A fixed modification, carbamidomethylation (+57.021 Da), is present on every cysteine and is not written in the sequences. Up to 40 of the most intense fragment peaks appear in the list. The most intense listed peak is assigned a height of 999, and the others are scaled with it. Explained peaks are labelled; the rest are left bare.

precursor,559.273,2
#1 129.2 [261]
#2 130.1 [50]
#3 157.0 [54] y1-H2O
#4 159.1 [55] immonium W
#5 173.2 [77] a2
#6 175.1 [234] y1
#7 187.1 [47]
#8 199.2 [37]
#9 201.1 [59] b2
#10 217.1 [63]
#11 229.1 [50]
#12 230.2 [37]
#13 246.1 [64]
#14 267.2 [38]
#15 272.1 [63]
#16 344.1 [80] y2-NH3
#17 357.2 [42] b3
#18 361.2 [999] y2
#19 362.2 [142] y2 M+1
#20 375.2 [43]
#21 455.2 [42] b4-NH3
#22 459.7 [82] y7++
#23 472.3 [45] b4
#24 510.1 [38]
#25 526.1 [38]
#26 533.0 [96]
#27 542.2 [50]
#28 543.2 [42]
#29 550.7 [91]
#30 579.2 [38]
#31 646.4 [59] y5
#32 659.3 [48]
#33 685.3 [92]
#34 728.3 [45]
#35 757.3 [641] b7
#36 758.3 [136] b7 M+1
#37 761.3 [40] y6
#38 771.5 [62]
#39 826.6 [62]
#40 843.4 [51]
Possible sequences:
1) AERDGIDWR | secure
Modifications: none | Elemental formula: C47H72N16O16 | Theoretical neutral mass: 1116.5312 Da | Explained intensity: 65% | Bonds covered: 5 of 8 | Source protein: L-cysteine:1D-myo-inositol 2-amino-2-deoxy-alpha-D-glucopyranoside ligase (mshC, A0QZY0) | Location: 93-101 | Species: Mycolicibacterium smegmatis | Measured neutral mass: 1116.531 Da | Residues the ladder does not order: A1-E2, G5-D7

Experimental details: Sample source (organism): Mycolicibacterium smegmatis. Sample conditions: material: whole cells; medium: Middlebrook 7H9; time: mid-exponential phase (OD600 0.8); genotype: nagA deletion mutant. The protein sample was treated with trypsin for digestion. Spectrometer: Orbitrap Fusion. Expect fragment mass errors of up to 0.5 m/z.